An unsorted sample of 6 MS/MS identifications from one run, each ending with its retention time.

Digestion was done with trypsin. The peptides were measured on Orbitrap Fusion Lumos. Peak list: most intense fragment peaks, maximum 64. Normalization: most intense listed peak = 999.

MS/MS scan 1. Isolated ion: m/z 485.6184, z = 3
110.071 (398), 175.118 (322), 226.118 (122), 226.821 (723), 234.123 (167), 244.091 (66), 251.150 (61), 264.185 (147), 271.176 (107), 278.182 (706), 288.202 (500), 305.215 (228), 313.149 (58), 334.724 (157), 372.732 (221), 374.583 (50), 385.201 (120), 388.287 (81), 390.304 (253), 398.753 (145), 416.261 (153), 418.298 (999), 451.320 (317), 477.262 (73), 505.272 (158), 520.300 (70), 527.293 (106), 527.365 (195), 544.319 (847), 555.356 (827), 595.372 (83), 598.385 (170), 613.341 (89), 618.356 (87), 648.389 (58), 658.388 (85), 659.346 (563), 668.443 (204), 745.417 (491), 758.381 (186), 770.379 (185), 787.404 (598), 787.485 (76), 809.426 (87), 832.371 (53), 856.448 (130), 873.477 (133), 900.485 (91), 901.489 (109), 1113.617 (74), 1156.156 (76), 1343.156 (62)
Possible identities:
1. (tmtpro)-LHIQN(deam)QGALR (confidence 0.98)
Assignments: Imm-H 110.071; y1 175.118; int. QN(deam) 244.091; int. HI 251.150; y2-NH3 271.176; b2^2 278.182; y2 288.202; intact tag 305.215; b3^2 334.724; a1 390.304; b4^2 398.753; y4 416.261; b1 418.298; b6^2 520.300; y5-NH3 527.293; a2 527.365; y5 544.319; b2 555.356; y6 659.346; b3 668.443; y7-NH3 770.379; y7 787.404; y8 900.485
tR = 50.5 min

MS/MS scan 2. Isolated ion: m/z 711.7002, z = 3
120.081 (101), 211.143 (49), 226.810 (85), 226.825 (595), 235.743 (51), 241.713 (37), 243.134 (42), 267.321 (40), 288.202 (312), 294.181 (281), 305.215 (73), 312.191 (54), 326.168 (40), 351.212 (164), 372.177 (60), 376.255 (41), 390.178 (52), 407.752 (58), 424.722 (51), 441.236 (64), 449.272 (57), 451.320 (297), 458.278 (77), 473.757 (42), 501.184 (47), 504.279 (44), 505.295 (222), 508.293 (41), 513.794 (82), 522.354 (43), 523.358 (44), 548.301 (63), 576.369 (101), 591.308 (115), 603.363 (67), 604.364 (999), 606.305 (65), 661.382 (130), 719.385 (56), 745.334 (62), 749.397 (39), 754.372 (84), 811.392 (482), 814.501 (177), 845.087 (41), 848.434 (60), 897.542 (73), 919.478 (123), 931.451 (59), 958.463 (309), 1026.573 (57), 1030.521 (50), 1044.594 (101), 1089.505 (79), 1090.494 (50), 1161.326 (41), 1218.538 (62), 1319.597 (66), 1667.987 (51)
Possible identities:
1. (tmtpro)-AEVPLTEMFGYSTDLR (confidence 0.99)
Assignments: Imm-F 120.081; int. PL 211.143; y2 288.202; int. PLT-H2O 294.181; intact tag 305.215; int. PLT 312.191; b1 376.255; int. PLTE 441.236; y4 504.279; b2 505.295; a3 576.369; y5 591.308; b3 604.364; y6 754.372; y7 811.392; b5 814.501; b6-H2O 897.542; y8 958.463; b7-H2O 1026.573; b7 1044.594; y9 1089.505; y10 1218.538; y11 1319.597
tR = 87.2 min

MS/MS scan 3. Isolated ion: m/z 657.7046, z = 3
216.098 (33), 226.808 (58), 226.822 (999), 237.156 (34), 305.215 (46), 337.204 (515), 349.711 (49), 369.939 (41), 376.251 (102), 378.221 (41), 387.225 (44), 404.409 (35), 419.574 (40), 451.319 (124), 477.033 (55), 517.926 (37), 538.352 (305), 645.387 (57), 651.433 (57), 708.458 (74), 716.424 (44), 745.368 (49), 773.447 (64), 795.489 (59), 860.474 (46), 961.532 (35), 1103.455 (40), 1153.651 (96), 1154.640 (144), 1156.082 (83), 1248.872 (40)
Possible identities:
1. (tmtpro)-APATAGSTNTSGISK(tmtpro) (confidence 0.99)
Assignments: int. AGS 216.098; intact tag 305.215; b1 376.251; y1 451.319; y2 538.352; b4 645.387; y3 651.433; y4 708.458; b5 716.424; b6 773.447; y5 795.489; b7 860.474; b8 961.532
tR = 45.5 min

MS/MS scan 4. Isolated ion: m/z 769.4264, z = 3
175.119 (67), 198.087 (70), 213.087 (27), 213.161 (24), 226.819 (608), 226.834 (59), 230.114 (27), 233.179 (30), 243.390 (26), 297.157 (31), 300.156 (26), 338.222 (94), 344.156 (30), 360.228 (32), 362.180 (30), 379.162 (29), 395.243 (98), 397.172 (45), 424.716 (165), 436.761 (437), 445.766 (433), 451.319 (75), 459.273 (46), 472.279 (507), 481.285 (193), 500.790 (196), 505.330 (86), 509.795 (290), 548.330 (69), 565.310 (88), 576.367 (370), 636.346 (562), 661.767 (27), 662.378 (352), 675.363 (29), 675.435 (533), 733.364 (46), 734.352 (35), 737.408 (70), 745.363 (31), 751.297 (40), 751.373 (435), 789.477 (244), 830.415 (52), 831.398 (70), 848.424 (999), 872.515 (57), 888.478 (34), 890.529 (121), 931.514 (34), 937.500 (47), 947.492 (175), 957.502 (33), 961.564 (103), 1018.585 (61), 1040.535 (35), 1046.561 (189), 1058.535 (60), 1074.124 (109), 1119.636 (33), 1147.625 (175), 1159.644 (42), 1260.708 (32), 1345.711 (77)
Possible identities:
1. (tmtpro)-TVAVNTAGELVVPN(deam)GSIGFR (confidence 0.99)
Assignments: y1 175.119; int. PN(deam) 213.087; int. LV 213.161; int. TAG 230.114; int. GEL 300.156; int. NTAG 344.156; y3-NH3 362.180; y8^2 424.716; b2 505.330; b3 576.367; y6 636.346; b4 675.435; y7-H2O 733.364; y7-NH3 734.352; y7 751.373; b5 789.477; y8-H2O 830.415; y8-NH3 831.398; y8 848.424; b6-H2O 872.515; b6 890.529; y9 947.492; b7 961.564; b8 1018.585; y10 1046.561; a9 1119.636; b9 1147.625; y11 1159.644; b10 1260.708; y13 1345.711
tR = 79.9 min

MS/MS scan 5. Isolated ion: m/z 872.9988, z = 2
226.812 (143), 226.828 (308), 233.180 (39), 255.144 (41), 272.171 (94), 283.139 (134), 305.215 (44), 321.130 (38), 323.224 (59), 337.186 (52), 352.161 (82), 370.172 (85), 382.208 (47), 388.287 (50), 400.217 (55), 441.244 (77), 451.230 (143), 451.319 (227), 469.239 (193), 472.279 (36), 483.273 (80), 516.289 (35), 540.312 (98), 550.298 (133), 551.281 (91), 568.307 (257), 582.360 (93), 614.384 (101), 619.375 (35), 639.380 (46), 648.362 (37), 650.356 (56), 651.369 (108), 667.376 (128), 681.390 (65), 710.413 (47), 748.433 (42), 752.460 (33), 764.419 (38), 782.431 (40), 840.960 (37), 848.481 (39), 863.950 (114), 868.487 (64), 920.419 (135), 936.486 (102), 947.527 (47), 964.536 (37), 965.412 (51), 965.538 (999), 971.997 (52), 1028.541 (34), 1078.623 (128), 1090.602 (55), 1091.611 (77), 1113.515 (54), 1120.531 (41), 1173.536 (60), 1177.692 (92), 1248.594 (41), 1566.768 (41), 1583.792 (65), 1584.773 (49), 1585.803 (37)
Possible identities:
1. VPANSVVIPGTQMK(tmtpro) (confidence 0.99)
Assignments: int. PAN 283.139; intact tag 305.215; int. PANS 370.172; b4 382.208; int. NSVV 400.217; a5 441.244; b5-H2O 451.230; y1 451.319; b5 469.239; a6 540.312; b6-H2O 550.298; b6-NH3 551.281; b6 568.307; y2 582.360; a7 639.380; b7-NH3 650.356; b7 667.376; y3 710.413; y5 868.487; y6-H2O 947.527; y6 965.538; y7 1078.623; y8 1177.692
tR = 61.3 min

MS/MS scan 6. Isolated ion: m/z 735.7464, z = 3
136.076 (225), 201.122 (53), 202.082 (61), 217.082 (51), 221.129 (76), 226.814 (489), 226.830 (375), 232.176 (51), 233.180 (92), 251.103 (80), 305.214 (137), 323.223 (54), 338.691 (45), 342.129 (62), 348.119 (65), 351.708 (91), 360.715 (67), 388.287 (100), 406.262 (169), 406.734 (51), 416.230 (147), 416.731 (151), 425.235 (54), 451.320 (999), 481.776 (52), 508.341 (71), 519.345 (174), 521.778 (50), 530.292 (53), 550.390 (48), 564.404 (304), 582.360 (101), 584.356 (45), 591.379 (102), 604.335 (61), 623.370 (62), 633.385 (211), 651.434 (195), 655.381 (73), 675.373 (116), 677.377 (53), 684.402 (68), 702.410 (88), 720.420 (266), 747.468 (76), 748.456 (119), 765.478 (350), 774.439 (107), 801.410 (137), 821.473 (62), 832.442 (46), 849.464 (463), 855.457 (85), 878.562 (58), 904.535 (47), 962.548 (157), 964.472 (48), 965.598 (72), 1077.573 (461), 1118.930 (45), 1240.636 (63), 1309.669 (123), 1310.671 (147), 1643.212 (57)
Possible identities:
1. (tmtpro)-TINSQ(deam)LDYSLNSLK(tmtpro) (confidence 0.99)
Assignments: Imm-Y 136.076; int. SL 201.122; int. NS 202.082; int. SQ(deam) 217.082; int. YS 251.103; intact tag 305.214; b1 406.262; y1 451.320; b2 519.345; y2 564.404; b3 633.385; y3 651.434; b4-H2O 702.410; b4 720.420; y4-H2O 747.468; y4-NH3 748.456; y4 765.478; a5 821.473; b5-NH3 832.442; b5 849.464; y5 878.562; b6 962.548; y6 965.598; b7 1077.573; b8 1240.636; b9-H2O 1309.669; b9-H2O isotope 1310.671
tR = 81.3 min